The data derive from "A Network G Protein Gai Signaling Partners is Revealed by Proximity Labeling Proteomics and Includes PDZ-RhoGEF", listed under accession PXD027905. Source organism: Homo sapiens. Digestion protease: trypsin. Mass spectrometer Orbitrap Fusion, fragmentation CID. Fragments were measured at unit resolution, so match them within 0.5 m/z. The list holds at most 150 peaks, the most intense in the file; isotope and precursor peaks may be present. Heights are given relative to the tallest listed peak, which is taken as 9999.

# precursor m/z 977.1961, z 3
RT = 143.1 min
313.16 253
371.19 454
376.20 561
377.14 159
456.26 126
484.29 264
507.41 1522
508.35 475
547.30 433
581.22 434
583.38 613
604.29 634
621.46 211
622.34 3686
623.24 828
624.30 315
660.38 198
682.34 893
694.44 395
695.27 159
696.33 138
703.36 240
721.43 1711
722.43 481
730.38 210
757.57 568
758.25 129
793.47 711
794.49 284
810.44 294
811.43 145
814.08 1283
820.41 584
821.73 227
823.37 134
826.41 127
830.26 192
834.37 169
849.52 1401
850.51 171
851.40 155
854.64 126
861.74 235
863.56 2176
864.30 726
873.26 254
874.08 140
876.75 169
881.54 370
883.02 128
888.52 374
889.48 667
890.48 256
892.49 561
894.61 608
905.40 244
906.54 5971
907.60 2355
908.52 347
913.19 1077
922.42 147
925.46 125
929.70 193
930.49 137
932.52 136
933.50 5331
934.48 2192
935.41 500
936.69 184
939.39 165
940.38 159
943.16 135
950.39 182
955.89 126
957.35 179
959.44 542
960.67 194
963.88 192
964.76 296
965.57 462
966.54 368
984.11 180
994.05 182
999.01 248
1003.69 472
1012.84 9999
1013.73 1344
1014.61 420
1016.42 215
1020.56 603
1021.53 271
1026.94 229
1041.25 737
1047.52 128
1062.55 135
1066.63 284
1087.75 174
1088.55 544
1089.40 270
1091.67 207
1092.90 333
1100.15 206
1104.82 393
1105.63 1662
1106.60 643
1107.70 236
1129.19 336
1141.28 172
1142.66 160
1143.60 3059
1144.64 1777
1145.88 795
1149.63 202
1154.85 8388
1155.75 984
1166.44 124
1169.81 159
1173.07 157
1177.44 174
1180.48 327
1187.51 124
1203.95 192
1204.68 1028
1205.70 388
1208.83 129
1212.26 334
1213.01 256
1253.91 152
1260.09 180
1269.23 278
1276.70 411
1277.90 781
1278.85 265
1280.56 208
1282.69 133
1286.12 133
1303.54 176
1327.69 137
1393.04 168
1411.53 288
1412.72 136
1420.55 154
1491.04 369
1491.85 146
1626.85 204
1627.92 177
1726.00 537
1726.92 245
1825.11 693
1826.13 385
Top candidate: (tmt)-TTDLC(cam)IPLPSADLVVQAGQVDMK(tmt) (secure)
Mods: a TMT 6/10/11-plex tag on the N-terminus, carbamidomethylation on C5 and a TMT 6/10/11-plex tag on K23 | Chemical formula: C122[13C]8H219N29[15N]2O40S2 | Monoisotopic mass: 2928.5706 Da | Precursor error: -1.4 ppm | Cleavages seen: 13 of 22 | Protein's organism: Homo sapiens | Observed mass: 2928.566 Da
Identified fragments:
- y1, 376.20
- y1 iso1, 377.14
- y2, 507.41
- y2 iso1, 508.35
- b3, 547.30
- y3, 622.34
- y3 iso1, 623.24
- y4, 721.43
- y4 iso1, 722.43
- b13^2+, 814.08
- b5, 820.41
- y5, 849.52
- y5 iso1, 850.51
- b14^2+, 863.56
- y6-H2O, 888.52
- y6-NH3, 889.48
- y6-NH3 iso1, 890.48
- y6, 906.54
- y6 iso1, 907.60
- b15^2+, 913.19
- b6, 933.50
- b6 iso1, 934.48
- y17^2+, 999.01
- b17^2+, 1012.84
- b18^2+, 1041.25
- y8-NH3, 1088.55
- y8-NH3 iso1, 1089.40
- y8, 1105.63
- y8 iso1, 1106.60
- b8, 1143.60
- b8 iso1, 1144.64
- b20^2+, 1154.85
- y9, 1204.68
- y9 iso1, 1205.70
- b21^2+, 1212.26
- b13, 1626.85
- b13 iso1, 1627.92
- b14, 1726.00
- b14 iso1, 1726.92
- b15, 1825.11
- b15 iso1, 1826.13